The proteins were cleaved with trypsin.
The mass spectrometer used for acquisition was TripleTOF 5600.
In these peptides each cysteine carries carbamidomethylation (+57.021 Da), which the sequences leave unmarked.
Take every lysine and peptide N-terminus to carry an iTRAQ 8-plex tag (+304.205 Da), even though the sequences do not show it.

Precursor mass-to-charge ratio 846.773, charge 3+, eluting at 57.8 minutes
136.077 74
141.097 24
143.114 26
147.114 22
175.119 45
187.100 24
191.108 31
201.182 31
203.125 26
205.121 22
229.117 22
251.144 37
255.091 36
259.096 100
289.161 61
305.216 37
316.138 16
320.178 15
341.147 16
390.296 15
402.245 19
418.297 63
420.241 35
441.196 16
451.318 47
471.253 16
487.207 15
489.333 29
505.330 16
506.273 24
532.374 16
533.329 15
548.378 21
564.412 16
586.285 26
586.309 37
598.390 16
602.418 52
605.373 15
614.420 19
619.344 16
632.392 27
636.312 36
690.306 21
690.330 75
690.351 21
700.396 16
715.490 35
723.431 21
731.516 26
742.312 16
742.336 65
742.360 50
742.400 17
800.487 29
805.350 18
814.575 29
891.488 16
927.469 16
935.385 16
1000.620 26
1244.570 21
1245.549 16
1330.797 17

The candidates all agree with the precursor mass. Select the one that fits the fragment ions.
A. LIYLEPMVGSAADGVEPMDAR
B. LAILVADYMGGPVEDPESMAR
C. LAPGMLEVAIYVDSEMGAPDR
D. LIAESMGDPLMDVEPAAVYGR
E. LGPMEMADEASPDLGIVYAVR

Answer: B, LAILVADYMGGPVEDPESMAR. Matched b and y fragment ions: 2 for A, 10 for B, 3 for C, 3 for D and 2 for E.

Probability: 99%
Peak annotations: 175.119 is y1 | 690.330 is y6 | 805.350 is y7 | 1244.570 is y12 | 418.297 is b1 | 489.333 is b2 | 602.418 is b3 | 715.490 is b4 | 814.575 is b5 | 1000.620 is b7 | 390.296 is a1 | 441.196 is internal-PVED | 136.077 is immonium Y